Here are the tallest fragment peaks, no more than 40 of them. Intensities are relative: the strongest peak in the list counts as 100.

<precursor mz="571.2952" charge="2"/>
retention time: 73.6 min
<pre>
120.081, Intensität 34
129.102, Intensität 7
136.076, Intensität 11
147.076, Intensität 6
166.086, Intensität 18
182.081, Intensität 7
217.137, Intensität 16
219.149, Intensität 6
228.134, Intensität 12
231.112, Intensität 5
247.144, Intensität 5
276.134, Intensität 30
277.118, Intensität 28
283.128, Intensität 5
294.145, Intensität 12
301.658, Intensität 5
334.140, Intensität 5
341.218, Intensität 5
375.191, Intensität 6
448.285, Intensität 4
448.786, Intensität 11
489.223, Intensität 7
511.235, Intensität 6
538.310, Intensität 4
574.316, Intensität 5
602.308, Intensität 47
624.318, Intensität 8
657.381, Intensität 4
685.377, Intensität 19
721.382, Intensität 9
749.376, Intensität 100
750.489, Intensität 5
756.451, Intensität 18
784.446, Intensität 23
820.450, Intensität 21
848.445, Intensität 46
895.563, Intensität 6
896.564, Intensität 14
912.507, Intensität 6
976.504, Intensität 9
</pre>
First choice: RM[Oxidation]NALFVQF
Estimated confidence: 99%
Modifications: oxidation on M2
Molecular formula: C52H80N14O13S
Monoisotopic mass: 1140.5750 Da
Precursor mass error: +0.7 ppm
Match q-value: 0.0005
From protein: Transmembrane protein 35B (TMEM35B, Q8NCS4)
Taxon: Homo sapiens
Observed mass: 1140.576 Da
Order not shown by the fragments: R1-A4
Fragment matches: immonium F 120.081, y1 166.086, int FV-28 219.149, int VQ 228.134, int FV 247.144, y2-18 276.134, y2-17 277.118, y2 294.145, b5^2 301.658, b6^2 375.191, b4 489.223, b5-64 538.310, a5 574.316, b5 602.308, b6-64 685.377, a6 721.382, b6 749.376, b7-64 784.446, a7 820.450, b7 848.445, b8-64 912.507, b8 976.504

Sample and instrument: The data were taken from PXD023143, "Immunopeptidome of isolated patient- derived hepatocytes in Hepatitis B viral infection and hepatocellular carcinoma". Organism of origin: Homo sapiens. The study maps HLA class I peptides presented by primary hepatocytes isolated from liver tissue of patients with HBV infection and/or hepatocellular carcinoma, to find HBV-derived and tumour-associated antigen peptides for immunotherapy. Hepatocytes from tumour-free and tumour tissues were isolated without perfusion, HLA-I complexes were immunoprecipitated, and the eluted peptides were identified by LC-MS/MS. Conditions of this sample: extract: HLA-I bound peptides (immunoprecipitation). No enzymatic digestion preceded the measurement of these peptides. The peptide ions were fragmented by HCD; the mass spectrometer was Orbitrap Fusion Lumos.